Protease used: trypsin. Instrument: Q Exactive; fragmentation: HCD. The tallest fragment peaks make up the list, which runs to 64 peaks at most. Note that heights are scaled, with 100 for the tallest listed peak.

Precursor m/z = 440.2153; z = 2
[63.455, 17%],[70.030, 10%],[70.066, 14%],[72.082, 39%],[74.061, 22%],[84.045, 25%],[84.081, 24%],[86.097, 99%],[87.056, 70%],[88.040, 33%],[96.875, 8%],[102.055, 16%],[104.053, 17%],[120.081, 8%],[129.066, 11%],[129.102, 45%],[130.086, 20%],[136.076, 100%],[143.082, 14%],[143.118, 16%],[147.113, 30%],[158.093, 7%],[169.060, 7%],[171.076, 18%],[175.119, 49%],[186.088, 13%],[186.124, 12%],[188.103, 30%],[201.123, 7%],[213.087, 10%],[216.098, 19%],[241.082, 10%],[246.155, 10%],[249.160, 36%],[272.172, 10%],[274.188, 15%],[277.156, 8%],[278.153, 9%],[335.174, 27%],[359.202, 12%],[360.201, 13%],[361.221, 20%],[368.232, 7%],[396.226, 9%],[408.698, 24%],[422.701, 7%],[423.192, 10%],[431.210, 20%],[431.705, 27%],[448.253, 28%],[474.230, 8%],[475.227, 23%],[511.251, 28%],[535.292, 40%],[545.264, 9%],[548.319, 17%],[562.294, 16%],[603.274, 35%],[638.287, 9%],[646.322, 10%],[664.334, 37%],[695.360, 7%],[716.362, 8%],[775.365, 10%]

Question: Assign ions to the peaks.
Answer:
  136.08 imm. Y
  86.10 imm. L/I
  175.12 y1+
  249.16 a2+
  603.27 y5+
  88.04 imm. D
  431.71 parent-NH3++
  84.05 imm. E-H2O
  431.21 parent-H2O++
  102.06 imm. E
  70.07 imm. P
  359.20 y3+
  272.17 y2+
  277.16 b2+
  474.23 y4+
  716.36 y6+
  158.09 y1-NH3+

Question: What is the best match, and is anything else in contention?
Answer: YLEDSPR
Est. probability: 95%

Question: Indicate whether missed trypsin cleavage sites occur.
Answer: The peptide contains none.

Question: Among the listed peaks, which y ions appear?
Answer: y1, y2, y3, y4, y5 and y6.

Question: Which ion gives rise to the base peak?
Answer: What appears at m/z 136.076 is imm. Y, namely the immonium ion of tyrosine.